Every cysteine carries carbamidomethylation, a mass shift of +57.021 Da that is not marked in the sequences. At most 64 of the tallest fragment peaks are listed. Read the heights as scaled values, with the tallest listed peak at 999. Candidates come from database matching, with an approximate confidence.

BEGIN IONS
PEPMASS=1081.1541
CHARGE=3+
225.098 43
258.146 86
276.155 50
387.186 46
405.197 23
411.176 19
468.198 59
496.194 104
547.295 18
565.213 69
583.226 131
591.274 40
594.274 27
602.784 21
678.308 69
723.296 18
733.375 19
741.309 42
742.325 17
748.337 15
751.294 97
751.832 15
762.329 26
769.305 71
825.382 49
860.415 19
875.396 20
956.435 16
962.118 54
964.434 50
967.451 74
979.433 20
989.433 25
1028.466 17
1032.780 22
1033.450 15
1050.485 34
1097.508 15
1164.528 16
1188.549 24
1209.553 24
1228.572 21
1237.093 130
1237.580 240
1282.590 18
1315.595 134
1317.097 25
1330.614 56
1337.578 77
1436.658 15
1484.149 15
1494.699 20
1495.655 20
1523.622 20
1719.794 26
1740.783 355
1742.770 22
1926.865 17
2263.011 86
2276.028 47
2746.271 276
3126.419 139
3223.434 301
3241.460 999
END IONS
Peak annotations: 276.155 is y2; 405.197 is y3; 591.274 is y4; 678.308 is y5; 825.382 is y6; 967.451 is y8; 1740.783 is y16; 1926.865 is y17; 2263.011 is y20; 1188.549 is y21^2; 1237.093 is y22^2; 2746.271 is y24; 3126.419 is y27; 496.194 is b4; 583.226 is b5; 769.305 is b6; 979.433 is b8; 1050.485 is b9; 594.274 is b10^2; 1315.595 is b11; 1282.590 is b23^2; 258.146 is y2-18; 387.186 is y3-18; 1228.572 is y22-17^2; 565.213 is b5-18; 751.294 is b6-18; 742.325 is b12-18^2; 1164.528 is b21-18^2; 1317.097 is b24-18^2; 468.198 is a4; 741.309 is a6; 3241.460 is parent; 225.098 is internal-HS; 411.176 is internal-WHS; 547.295 is internal-PIAHQ; 733.375 is internal-PIAHQW
Peptide candidates: {"DGWHSWPIAHQWPQGPSAVDAAFSWEEK with a sodium ion in place of a proton (+21.982 Da); the site is not settled": 0.90}
Source protein: Hemopexin (HPX, P02790)
Organism: Homo sapiens

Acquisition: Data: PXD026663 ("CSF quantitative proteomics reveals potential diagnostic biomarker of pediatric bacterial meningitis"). Species sampled: Homo sapiens. The sample: material: cerebrospinal fluid. The protease here was trypsin. The measurements were made on Q Exactive. The peak lists were processed by MaxQuant, which moves fragments of known charge to their 1+ m/z.